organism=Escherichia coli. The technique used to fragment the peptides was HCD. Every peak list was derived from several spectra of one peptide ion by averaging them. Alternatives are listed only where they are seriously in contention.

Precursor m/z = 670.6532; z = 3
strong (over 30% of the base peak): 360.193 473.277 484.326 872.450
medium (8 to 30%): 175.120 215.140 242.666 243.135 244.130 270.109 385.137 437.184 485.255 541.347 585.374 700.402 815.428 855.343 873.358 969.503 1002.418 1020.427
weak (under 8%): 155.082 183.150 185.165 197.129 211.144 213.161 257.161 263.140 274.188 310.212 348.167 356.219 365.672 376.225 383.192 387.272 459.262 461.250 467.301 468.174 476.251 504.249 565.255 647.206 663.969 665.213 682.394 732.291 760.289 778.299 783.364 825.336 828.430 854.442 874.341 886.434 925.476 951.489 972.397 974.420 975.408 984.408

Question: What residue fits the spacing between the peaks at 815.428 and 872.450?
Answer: They sit 57.022 apart, and that matches glycine (G) (residue mass 57.021).

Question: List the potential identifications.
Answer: ELLSQYDF(no2)PGDDTPIVR
Probability: 99%

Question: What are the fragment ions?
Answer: 155.082 [PG internal], 175.120 [y1], 183.150 [PI-CO internal], 185.165 [IV-CO internal], 211.144 [PI internal], 213.161 [IV internal], 215.140 [a2], 242.666 [y4++], 243.135 [b2], 257.161 [y2-NH3], 270.109 [PGD internal], 274.188 [y2], 310.212 [PIV internal], 356.219 [b3], 385.137 [PGDD internal], 387.272 [y3], 467.301 [y4-NH3], 476.251 [y9-H2O++], 484.326 [y4], 485.255 [y9++], 585.374 [y5], 682.394 [y6-H2O], 700.402 [y6], 815.428 [y7], 854.442 [y8-H2O], 872.450 [y8], 951.489 [y9-H2O], 969.503 [y9]

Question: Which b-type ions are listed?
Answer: b2 and b3.

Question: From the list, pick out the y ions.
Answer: y1, y2, y3, y4, y5, y6, y7, y8 and y9.